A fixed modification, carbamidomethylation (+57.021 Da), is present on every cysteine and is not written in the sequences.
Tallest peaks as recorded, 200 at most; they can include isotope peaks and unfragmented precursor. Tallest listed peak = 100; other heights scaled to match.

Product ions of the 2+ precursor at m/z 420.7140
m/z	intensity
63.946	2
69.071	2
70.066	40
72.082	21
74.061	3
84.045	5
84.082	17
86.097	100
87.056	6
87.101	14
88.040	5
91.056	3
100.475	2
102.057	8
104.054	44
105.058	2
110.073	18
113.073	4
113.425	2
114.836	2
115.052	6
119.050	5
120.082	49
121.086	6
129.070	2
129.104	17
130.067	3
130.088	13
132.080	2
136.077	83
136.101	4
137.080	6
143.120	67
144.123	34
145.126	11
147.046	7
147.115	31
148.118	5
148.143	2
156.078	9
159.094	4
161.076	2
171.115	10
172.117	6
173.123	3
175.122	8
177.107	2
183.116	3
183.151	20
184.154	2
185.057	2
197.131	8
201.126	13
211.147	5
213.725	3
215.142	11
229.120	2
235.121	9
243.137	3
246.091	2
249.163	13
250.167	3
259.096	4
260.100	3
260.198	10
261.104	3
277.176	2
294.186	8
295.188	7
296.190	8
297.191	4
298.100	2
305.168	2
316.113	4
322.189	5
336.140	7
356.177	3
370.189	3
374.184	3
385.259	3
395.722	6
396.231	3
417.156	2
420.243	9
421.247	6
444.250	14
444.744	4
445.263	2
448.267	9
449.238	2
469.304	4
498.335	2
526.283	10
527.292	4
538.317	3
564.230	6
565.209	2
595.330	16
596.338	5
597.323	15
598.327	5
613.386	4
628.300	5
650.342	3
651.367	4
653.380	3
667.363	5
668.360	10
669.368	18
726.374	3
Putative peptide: GGMFGMLK (low)
Observed mass: 839.413 Da
Fragment ions:
mz,ion
84.082,imm K-NH3
86.097,imm L/I
87.056,a2
87.101,imm L/I iso1
104.054,imm M
105.058,imm M iso1
115.052,b2
120.082,imm F
121.086,imm F iso1
129.104,y1-H2O
130.088,y1-NH3
147.115,y1
148.118,y1 iso1
246.091,b3
260.198,y2
336.140,int(GMF)
448.267,y4
595.330,y5
596.338,y5 iso1
726.374,y6

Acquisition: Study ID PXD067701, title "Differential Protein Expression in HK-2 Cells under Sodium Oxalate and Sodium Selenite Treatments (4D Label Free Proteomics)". The analysed material came from Homo sapiens. Conditions of this sample: strain: HK-2; material: cells. Protein cleavage by trypsin. Acquired on Q Exactive with HCD.